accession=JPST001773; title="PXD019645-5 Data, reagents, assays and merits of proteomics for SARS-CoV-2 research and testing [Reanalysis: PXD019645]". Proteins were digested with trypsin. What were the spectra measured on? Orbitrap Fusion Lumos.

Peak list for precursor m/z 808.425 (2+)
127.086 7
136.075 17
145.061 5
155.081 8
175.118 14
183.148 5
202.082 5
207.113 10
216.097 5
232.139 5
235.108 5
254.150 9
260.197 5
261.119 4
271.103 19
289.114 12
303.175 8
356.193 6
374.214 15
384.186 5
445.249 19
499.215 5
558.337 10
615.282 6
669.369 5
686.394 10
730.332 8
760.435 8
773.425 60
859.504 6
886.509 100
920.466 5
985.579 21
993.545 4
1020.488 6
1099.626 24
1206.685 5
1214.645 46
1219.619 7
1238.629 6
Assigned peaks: 175.118 (y1), 303.175 (y2), 374.214 (y3), 445.249 (y4), 558.337 (y5), 686.394 (y6), 773.425 (y7), 886.509 (y8), 985.579 (y9), 1099.626 (y10), 1214.645 (y11), 145.061 (b2), 202.082 (b3), 289.114 (b4), 730.332 (b8), 669.369 (y6-NH3), 271.103 (b4-H2O), 384.186 (b5-H2O), 499.215 (b6-H2O), 261.119 (a4), 216.097 (int SQ)
Ranking:
1. SGGSIDNVLSQIAAQR (near certain, 99%)
PTMs: none
Intensity explained: 75%
Measured neutral mass: 1614.835 Da